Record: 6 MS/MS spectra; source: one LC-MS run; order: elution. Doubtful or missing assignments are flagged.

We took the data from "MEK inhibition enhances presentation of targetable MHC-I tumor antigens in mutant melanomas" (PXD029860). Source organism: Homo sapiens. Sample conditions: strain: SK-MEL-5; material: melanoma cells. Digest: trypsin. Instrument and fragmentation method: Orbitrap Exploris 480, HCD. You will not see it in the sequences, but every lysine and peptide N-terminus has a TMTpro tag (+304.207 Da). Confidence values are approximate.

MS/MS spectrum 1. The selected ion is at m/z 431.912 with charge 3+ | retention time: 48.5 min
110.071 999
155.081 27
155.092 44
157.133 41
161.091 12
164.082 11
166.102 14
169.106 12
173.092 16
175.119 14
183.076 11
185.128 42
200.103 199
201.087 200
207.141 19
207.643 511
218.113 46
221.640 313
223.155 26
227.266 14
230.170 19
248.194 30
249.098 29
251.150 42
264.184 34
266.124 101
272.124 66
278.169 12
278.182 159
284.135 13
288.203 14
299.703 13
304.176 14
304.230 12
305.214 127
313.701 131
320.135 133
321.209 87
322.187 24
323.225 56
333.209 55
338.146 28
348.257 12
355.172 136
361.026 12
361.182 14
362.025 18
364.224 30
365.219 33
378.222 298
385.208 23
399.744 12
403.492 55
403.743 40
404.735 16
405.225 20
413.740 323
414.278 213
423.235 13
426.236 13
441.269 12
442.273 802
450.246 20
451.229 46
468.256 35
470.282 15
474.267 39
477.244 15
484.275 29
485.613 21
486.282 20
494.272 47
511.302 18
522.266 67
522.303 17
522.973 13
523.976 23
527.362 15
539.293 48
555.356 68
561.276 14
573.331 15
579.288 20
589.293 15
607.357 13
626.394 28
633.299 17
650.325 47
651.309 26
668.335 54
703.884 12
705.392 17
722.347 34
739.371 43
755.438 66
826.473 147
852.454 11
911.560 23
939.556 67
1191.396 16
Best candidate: M[Oxidation]ESALAVPR
Assignment confidence: uncertain, 40%
Observed mass: 1292.714 Da
Ions assigned: y1 (175.119); y4++ (221.640); y5++ (278.182); intact tag (305.214); y6++ (313.701); precursor-NH3+++ (426.236); y4 (442.273); y5 (555.356); y6 (626.394); b5 (852.454)

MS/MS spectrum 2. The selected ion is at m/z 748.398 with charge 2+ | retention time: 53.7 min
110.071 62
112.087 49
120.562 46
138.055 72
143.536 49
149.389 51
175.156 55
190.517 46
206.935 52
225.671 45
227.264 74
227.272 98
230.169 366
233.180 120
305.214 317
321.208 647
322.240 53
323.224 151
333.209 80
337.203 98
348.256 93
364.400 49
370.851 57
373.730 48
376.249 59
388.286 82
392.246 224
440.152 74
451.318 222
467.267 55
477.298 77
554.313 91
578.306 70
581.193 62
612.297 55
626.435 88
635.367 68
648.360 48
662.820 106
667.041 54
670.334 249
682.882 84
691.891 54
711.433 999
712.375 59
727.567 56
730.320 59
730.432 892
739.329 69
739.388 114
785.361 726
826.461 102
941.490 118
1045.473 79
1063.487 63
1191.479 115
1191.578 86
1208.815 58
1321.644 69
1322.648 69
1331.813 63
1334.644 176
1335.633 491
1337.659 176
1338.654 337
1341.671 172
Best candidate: SYDDPYK
Assignment confidence: probable, 95%
Modifications: only the fixed ones | From protein: RNA-binding protein 14 (RBM14, Q96PK6) | Species: Homo sapiens | Observed mass: 1494.781 Da
Ions assigned: intact tag (305.214); b1 (392.246); y1 (451.318); b3 (670.334); y3 (711.433); precursor-H2O++ (739.388); b4 (785.361); y4 (826.461); y5 (941.490); b6 (1045.473)

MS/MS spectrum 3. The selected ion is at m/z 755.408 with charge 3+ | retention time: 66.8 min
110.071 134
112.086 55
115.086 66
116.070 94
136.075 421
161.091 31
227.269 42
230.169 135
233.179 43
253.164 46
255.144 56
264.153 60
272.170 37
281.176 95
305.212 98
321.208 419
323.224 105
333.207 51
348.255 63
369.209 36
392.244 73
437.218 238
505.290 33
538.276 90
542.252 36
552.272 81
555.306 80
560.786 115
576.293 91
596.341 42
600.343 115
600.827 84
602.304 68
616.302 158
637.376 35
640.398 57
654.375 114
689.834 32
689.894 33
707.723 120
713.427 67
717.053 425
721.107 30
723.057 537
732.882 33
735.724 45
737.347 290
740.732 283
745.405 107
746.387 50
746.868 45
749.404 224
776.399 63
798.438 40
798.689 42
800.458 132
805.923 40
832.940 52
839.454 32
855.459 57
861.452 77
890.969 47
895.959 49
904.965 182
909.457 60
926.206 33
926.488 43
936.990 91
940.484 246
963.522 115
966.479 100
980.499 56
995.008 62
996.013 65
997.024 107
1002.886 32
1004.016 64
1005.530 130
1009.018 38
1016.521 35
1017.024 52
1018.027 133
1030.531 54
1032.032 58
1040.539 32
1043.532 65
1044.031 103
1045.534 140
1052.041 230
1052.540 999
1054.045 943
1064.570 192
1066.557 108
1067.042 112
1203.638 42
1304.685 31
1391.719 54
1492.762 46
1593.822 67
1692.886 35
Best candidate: SYVTTSTRTYSLGSALRP
Assignment confidence: probable, 90%
Modifications: only the fixed ones | From protein: Vimentin (VIM, P08670) | Species: Homo sapiens | Observed mass: 2263.202 Da
Ions assigned: immonium R-NH3 (112.086); y1 (116.070); immonium Y (136.075); y2-NH3 (255.144); y2 (272.170); intact tag (305.212); b1 (392.244); b2 (555.306); y6 (600.343); b8++ (600.827); b3 (654.375); y7 (713.427); b10++ (732.882); precursor-H2O+++ (749.404); b11++ (776.399); y8 (800.458); y15++ (805.923); b12++ (832.940); y16++ (855.459); b13++ (861.452); b14-H2O++ (895.959); b14++ (904.965); y17++ (936.990); b15++ (940.484); y9 (963.522); b16++ (997.024); y10 (1064.570); b17-NH3++ (1066.557); y11-NH3 (1203.638); y12-NH3 (1304.685); y13-NH3 (1391.719); y14-NH3 (1492.762); y15-NH3 (1593.822); y16-NH3 (1692.886)

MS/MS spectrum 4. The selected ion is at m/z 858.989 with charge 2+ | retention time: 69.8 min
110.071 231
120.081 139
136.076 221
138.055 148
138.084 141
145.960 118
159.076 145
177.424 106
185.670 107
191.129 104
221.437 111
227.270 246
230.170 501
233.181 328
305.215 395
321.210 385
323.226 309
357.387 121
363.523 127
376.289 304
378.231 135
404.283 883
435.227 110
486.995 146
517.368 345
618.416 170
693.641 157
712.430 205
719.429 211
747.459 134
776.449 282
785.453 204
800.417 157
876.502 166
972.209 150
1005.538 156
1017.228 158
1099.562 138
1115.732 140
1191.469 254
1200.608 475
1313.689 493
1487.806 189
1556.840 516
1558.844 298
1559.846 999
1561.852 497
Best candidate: VITEEEKNF
Assignment confidence: secure, 99%
Modifications: only the fixed ones | From protein: Large ribosomal subunit protein eL13 (RPL13, P26373) | Species: Homo sapiens | Observed mass: 1715.963 Da
Ions assigned: immonium F (120.081); intact tag (305.215); a1 (376.289); b1 (404.283); b2 (517.368); b3 (618.416); y3 (712.430); b7++ (719.429); b4 (747.459); b8++ (776.449); b5 (876.502); b6 (1005.538); y6 (1099.562); y7 (1200.608); y8 (1313.689)

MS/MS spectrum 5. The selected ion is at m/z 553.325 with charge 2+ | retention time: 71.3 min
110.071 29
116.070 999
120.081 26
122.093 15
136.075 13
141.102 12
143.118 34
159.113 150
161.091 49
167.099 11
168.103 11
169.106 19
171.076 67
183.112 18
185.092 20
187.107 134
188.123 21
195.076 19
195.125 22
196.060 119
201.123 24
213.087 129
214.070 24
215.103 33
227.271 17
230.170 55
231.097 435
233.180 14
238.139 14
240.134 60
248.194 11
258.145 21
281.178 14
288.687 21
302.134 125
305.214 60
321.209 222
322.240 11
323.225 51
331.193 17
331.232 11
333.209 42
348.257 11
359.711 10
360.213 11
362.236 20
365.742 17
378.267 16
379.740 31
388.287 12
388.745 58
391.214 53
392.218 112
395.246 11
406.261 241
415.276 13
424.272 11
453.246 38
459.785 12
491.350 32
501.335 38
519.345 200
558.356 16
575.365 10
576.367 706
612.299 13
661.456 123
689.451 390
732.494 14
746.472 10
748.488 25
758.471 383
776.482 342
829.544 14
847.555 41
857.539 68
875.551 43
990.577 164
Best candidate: TIGISVDP
Assignment confidence: secure, 99%
Modifications: only the fixed ones | From protein: Large ribosomal subunit protein eL13 (RPL13, P26373) | Species: Homo sapiens | Observed mass: 1104.635 Da
Ions assigned: y1 (116.070); SV-CO internal (159.113); IS-H2O internal (183.112); SV internal (187.107); IS internal (201.123); y2-H2O (213.087); VD internal (215.103); y2 (231.097); GIS-H2O internal (240.134); GIS internal (258.145); SVD internal (302.134); intact tag (305.214); a1 (378.267); b1 (406.261); a2 (491.350); b2-H2O (501.335); b2 (519.345); b3-H2O (558.356); b3 (576.367); a4 (661.456); b4 (689.451); a5 (748.488); b5-H2O (758.471); b5 (776.482); a6 (847.555); b6-H2O (857.539); b6 (875.551); b7 (990.577)

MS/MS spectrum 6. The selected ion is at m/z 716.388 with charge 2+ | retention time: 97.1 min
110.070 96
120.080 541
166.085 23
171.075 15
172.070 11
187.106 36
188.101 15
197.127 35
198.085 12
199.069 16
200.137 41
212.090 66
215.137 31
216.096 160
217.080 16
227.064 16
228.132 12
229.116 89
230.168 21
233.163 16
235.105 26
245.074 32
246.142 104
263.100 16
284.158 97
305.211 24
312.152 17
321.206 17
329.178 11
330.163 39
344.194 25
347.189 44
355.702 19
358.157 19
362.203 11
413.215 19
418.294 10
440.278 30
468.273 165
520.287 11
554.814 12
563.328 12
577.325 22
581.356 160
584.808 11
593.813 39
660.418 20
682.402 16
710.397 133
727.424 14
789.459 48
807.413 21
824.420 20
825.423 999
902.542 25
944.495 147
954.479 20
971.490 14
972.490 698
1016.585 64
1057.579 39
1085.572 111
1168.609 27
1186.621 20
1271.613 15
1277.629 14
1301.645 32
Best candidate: YLEDFITNI
Assignment confidence: secure, 99%
Modifications: only the fixed ones | From protein: Exocyst complex component 6 (EXOC6, Q8TAG9) | Species: Homo sapiens | Observed mass: 1430.761 Da
Ions assigned: immonium F (120.080); TN-CO internal (188.101); IT-H2O internal (197.127); TN-H2O internal (198.085); IT internal (215.137); TN internal (216.096); ED-CO internal (217.080); ED-H2O internal (227.064); y2-H2O (228.132); y2-NH3 (229.116); DF-CO internal (235.105); ED internal (245.074); y2 (246.142); DF internal (263.100); intact tag (305.211); y3-H2O (329.178); y3-NH3 (330.163); FIT-H2O internal (344.194); y3 (347.189); LED internal (358.157); FIT internal (362.203); a1 (440.278); b1 (468.273); b2 (581.356); a3 (682.402); b3 (710.397); b4-H2O (807.413); b4 (825.423); a5 (944.495); b5-H2O (954.479); b5 (972.490); a6 (1057.579); b6 (1085.572); b7-H2O (1168.609); b7 (1186.621)